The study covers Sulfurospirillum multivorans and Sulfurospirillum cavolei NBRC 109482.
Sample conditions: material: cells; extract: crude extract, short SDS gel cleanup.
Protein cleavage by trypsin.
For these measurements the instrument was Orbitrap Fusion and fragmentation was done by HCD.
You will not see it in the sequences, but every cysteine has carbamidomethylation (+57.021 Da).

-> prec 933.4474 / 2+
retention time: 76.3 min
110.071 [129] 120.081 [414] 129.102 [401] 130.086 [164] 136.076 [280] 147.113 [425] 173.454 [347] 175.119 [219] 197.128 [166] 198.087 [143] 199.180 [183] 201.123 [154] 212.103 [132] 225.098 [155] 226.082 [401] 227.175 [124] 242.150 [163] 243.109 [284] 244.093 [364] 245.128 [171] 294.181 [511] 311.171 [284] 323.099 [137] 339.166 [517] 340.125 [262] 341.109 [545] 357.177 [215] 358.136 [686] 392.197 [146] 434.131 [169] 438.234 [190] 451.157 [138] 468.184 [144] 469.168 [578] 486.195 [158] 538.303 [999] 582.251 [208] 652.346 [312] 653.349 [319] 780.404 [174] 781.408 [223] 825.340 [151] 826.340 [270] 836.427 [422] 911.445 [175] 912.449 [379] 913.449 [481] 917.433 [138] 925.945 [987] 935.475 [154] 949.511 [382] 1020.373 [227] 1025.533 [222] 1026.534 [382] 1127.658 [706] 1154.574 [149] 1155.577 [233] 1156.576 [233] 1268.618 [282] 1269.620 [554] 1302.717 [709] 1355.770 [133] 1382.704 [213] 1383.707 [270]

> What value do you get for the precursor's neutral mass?
The calculation (m/z − 1.00728) × 2 returns 1864.880 Da.

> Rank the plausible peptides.
1. QNDQLNELMQNPFFK [almost certain]

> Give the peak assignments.
  120.081 imm(F)
  129.102 y(1)-H2O+
  130.086 y(1)-NH3+
  147.113 y(1)+
  225.098 b(2)-H2O+
  226.082 b(2)-NH3+
  243.109 b(2)+
  294.181 y(2)+
  340.125 b(3)-H2O+
  341.109 b(3)-NH3+
  357.177 internal DQL
  358.136 b(3)+
  392.197 internal PFF
  468.184 b(4)-H2O+
  469.168 b(4)-NH3+
  486.195 b(4)+
  538.303 y(4)+
  582.251 b(5)-NH3+
  652.346 y(5)+
  780.404 y(6)+
  825.340 b(7)-NH3+
  911.445 y(7)+

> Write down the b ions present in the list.
b2, b3 and b4.

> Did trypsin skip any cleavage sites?
Count: 0.

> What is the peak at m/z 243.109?
The identity of the m/z 243.109 peak is b(2)+: the first 2 residues (QN), charge 1+.

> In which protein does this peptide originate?
Periplasmic serine endoprotease (SMUL_1965, A0AA86ALV4, Sulfurospirillum multivorans), residues 65 to 79.